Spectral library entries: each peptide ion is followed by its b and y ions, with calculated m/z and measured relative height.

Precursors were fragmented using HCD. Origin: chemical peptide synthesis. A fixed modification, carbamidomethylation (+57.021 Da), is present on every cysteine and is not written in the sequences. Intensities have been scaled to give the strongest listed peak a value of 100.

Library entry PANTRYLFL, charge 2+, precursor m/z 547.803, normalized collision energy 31
132.102 18 y1
169.097 36 b2
279.170 33 y2
352.180 31 b6^2
408.722 35 b7^2
703.352 24 b6
812.466 19 y6
816.436 84 b7
926.509 100 y7
963.505 30 b8
997.547 99 y8

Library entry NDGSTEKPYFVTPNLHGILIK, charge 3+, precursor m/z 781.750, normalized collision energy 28
147.113 17 y1
230.077 34 b2
260.197 9 y2
287.099 8 b3
340.726 3 y6^2
373.281 7 y3
374.131 8 b4
454.290 3 y8^2
502.816 80 y9^2
543.386 13 y5
553.340 33 y10^2
570.254 7 b10^2
602.874 3 y11^2
604.221 8 b6
619.788 3 b11^2
670.312 13 b12^2
676.408 2 y12^2
680.445 19 y6
732.316 6 b7
793.529 9 y7
806.466 13 y14^2
870.514 4 y15^2
907.572 7 y8
929.442 2 b17^2
985.559 6 y17^2
992.432 11 b9
1004.625 100 y9
1029.075 4 y18^2
1042.526 10 b19^2
1057.586 14 y19^2
1099.068 6 b20^2
1105.673 31 y10
1115.099 4 y20^2
1139.500 25 b10
1204.741 8 y11
1238.569 14 b11
1339.616 13 b12
1351.810 2 y12
1514.873 2 y13
1611.926 5 y14

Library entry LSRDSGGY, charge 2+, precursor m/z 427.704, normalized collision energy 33
182.081 78 y1
201.123 2 b2
239.103 22 y2
296.124 2 y3
357.224 5 b3
472.251 7 b4
559.283 8 b5
616.305 35 b6
654.284 14 y6
673.326 100 b7
741.316 75 y7

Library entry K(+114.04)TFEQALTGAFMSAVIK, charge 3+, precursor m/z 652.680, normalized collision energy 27
147.113 12 y1
260.197 11 y2
344.193 6 b2
359.265 5 y3
374.685 11 b5^2
398.225 10 y7^2
410.203 26 b6^2
430.302 7 y4
466.745 11 b7^2
512.778 13 y10^2
517.269 30 b8^2
545.780 6 b9^2
581.299 10 b10^2
620.304 8 b4
648.375 43 y6
654.833 4 b11^2
720.353 4 b12^2
748.362 24 b5
795.443 73 y7
819.400 97 b6
866.480 30 y8
923.502 100 y9
932.484 32 b7
1024.550 96 y10
1033.531 7 b8
1090.553 8 b9
1161.590 11 b10

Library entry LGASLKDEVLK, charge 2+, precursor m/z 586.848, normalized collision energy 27
147.113 100 y1
171.113 14 b2
242.150 8 b3
260.197 56 y2
329.182 6 b4
359.265 5 y3
457.253 5 b9^2
466.277 14 y8^2
488.308 8 y4
501.795 23 y9^2
530.306 56 y10^2
603.335 8 y5
685.388 9 b7
731.430 18 y6
814.430 10 b8
844.514 8 y7
913.499 77 b9
931.546 18 y8
1002.583 9 y9
1026.583 74 b10
1059.604 6 y10